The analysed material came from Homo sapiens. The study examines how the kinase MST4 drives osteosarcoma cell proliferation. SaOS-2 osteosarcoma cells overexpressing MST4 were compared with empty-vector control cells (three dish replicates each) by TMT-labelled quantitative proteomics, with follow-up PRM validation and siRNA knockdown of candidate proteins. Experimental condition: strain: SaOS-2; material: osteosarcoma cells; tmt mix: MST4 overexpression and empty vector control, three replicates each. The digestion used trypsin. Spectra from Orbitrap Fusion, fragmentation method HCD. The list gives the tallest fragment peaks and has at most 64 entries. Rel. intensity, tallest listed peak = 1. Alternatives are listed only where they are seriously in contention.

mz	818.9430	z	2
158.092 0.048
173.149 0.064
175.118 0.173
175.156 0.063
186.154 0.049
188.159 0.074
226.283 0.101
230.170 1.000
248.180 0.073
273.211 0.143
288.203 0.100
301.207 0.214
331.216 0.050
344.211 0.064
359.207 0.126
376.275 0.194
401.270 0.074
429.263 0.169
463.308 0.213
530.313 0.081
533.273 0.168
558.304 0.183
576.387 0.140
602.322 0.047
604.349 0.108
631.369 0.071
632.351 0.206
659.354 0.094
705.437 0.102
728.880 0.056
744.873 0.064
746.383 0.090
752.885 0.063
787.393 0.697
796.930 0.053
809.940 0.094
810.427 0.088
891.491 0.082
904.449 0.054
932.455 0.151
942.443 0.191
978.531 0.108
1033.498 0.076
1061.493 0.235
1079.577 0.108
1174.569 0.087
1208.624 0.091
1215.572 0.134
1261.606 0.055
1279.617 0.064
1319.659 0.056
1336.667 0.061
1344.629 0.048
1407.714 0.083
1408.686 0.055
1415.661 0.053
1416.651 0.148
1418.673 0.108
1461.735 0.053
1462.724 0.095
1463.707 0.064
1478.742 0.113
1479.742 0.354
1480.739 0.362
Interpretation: [TMT6plex]-AQETSGEEISK[TMT6plex] [confident, 99%]
Formula: C63[13C]8H119N15[15N]2O26
Theoretical neutral mass: 1635.8721 Da
Precursor mass error: -0.4 ppm
Bonds covered: 9 of 10
Taxon: Homo sapiens
Neutral mass: 1635.871 Da
Marked peaks:
mz,ion
230.17,whole tag
1061.49,b8+
301.21,b1+
463.31,y2+
376.28,y1+
558.30,b3+
429.26,b2+
932.46,b7+
273.21,a1+
576.39,y3+
1079.58,y8+
978.53,y7+
705.44,y4+
659.35,b4+
809.94,precursor-H2O++
1208.62,y9+
746.38,b5+
810.43,precursor-NH3++
1174.57,b9+
891.49,y6+
530.31,a3+
1033.50,a8+
401.27,a2+
1336.67,y10+
1319.66,y10-NH3+
1261.61,b10+